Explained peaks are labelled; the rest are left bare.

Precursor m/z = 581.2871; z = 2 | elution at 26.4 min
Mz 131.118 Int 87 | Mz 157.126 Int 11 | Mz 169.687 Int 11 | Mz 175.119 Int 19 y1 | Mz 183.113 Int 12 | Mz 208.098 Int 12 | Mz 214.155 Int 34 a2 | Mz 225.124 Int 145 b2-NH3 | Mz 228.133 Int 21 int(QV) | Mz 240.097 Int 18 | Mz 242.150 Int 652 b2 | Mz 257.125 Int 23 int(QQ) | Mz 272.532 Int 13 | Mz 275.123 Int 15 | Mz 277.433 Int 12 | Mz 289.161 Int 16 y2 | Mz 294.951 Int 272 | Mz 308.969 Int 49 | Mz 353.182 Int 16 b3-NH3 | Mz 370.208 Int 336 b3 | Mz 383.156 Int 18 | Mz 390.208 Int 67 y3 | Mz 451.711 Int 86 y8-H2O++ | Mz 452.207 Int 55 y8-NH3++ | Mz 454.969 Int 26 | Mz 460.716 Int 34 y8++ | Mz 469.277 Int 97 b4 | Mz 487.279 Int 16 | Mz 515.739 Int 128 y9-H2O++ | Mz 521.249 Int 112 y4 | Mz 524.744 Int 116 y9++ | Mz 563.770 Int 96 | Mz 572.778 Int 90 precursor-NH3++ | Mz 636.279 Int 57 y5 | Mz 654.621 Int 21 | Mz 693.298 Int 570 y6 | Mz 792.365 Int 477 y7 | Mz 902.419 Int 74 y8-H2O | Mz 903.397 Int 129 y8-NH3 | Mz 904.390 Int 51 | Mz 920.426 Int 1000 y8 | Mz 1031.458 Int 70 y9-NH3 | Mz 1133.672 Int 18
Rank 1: IQQVGDMTNR
Assignment confidence: 99%
Error: -1.0 ppm | Matched intensity: 85% | Organism: Homo sapiens | Observed mass: 1160.560 Da

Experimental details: This sample is of Homo sapiens origin. The technique used to fragment the peptides was HCD.